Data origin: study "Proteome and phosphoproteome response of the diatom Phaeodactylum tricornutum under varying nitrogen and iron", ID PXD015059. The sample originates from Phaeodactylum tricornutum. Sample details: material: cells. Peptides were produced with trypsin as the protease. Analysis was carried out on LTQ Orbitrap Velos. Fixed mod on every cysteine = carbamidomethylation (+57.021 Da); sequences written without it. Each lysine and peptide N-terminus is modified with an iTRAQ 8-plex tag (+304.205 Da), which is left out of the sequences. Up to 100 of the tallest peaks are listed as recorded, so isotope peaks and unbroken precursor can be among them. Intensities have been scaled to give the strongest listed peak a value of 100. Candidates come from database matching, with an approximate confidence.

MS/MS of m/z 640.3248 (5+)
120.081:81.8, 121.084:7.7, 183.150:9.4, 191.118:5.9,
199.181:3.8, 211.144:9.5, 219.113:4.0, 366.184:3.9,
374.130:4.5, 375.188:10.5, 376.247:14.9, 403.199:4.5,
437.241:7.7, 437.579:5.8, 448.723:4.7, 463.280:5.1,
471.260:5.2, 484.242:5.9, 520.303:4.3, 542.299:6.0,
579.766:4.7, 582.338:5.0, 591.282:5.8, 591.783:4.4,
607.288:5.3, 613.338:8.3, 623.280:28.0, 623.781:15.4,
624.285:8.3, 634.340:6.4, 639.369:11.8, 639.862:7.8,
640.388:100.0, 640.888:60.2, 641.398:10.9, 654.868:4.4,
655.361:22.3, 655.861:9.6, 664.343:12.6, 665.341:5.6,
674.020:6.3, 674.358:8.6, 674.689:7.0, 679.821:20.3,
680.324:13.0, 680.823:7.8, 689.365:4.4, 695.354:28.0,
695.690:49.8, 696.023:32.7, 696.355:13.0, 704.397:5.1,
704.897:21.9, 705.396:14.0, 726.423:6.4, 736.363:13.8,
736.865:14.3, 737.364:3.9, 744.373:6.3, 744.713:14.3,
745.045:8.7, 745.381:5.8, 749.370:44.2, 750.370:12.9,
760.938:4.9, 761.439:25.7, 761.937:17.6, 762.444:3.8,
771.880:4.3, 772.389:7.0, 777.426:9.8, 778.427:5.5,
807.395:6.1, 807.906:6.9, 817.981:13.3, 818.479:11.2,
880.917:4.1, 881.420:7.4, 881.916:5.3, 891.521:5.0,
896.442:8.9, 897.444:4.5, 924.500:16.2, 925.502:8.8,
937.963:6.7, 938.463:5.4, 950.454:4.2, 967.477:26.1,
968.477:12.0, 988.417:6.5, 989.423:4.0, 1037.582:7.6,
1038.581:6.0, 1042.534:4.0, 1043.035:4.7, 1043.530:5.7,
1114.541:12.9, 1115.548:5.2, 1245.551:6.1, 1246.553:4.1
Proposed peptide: ASGNDFAFPIIM(ox)AAIISAVDEHGDLM(ox)R
Assignment confidence: 99%
Modifications: oxidation on M12 and oxidation on M26
Elemental formula: C133[13C]7H221N36[15N]O44S2
Monoisotopic mass: 3196.5840 Da
Share of listed intensity explained: 46%
Protein: GLNA, glutamine synthase (GLNA, B7G6Q6)
Species: Phaeodactylum tricornutum
Measured neutral mass: 3196.588 Da
Stretches of unproven order: P9-I11, A18-V19, D20-H22, G23-R27
Assigned peaks: 374.130 = int SGND, 376.247 = b(1), 403.199 = int IM(ox)AA, 463.280 = b(2), 471.260 = int PIIM(ox), 520.303 = b(3), 542.299 = int PIIM(ox)A, 579.766 = y(10) 2+, 591.282 = y(11)-CH4SO 2+, 591.783 = y(11)-CH4SO 2+ isotope, 607.288 = y(5), 613.338 = int PIIM(ox)AA, 623.280 = y(11) 2+, 623.781 = y(11) 2+ isotope, 624.285 = y(11) 2+ 2nd isotope, 634.340 = b(4), 679.821 = y(12) 2+, 680.324 = y(12) 2+ isotope, 680.823 = y(12) 2+ 2nd isotope, 695.354 = y(19) 3+, 695.690 = y(19) 3+ isotope, 696.023 = y(19) 3+ 2nd isotope, 696.355 = y(19) 3+ 3rd isotope, 736.363 = y(13) 2+, 736.865 = y(13) 2+ isotope, 737.364 = y(13) 2+ 2nd isotope, 744.373 = y(20) 3+, 744.713 = y(20) 3+ isotope, 745.045 = y(20) 3+ 2nd isotope, 745.381 = y(20) 3+ 3rd isotope, 749.370 = b(5), 750.370 = b(5) isotope, 771.880 = y(14) 2+, 807.395 = y(15) 2+, 880.917 = y(16) 2+, 881.420 = y(16) 2+ isotope, 881.916 = y(16) 2+ 2nd isotope, 896.442 = b(6), 897.444 = b(6) isotope, 950.454 = b(7)-NH3, 967.477 = b(7), 968.477 = b(7) isotope, 988.417 = y(8), 989.423 = y(8) isotope, 1042.534 = y(19) 2+, 1043.035 = y(19) 2+ isotope, 1043.530 = y(19) 2+ 2nd isotope, 1114.541 = b(8), 1115.548 = b(8) isotope, 1245.551 = y(11), 1246.553 = y(11) isotope